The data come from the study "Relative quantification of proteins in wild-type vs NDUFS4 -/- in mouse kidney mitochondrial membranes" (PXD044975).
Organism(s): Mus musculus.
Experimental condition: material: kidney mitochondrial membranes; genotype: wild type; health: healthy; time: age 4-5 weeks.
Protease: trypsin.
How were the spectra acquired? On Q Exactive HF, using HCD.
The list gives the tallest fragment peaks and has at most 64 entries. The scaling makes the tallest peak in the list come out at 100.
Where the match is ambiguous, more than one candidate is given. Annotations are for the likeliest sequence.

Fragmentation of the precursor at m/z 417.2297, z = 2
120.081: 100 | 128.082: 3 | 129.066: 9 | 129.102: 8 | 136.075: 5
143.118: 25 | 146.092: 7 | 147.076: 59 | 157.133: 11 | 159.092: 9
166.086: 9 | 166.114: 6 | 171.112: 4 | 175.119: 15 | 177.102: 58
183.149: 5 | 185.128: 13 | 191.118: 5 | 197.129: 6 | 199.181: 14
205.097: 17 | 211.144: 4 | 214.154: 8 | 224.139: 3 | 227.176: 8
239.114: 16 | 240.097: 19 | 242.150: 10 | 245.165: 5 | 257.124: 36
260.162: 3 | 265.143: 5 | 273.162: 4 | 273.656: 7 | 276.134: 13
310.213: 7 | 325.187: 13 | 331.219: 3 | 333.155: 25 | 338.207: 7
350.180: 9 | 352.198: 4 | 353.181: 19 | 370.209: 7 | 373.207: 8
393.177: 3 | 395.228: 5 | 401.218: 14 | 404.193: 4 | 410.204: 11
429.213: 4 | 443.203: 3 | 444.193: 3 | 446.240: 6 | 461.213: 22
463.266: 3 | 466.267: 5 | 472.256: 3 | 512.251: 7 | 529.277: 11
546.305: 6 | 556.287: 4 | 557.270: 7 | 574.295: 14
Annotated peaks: 147.08: y_2; 260.16: y_3; 205.10: b_2; 333.16: b_3; 461.21: b_4; 574.30: b_5; 129.07: y_2-H2O; 242.15: y_3-H2O; 443.20: b_4-H2O; 556.29: b_5-H2O; 557.27: b_5-NH3; 177.10: a_2; 546.31: a_5; 157.13: int(LA-CO); 185.13: int(LA); 199.18: int(IL-CO); 227.18: int(IL); 257.12: int(QQ); 276.13: int(FQ); 370.21: int(QQI); 404.19: int(FQQ); 120.08: imm(F)
Peptide call: GFQQILAG
How sure: highly likely, 95%
Not ruled out: none in contention
Modifications: none; Molecular formula: C38H60N10O11; Calculated monoisotopic mass: 832.4443 Da; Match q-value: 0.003; Protein: ATP synthase F(1) complex catalytic subunit beta, mitochondrial (Atp5f1b, P56480); Species: Mus musculus; Peptide ends: one end was not made by the enzyme; Order not fixed by the main ion series: G1-F2, A7-G8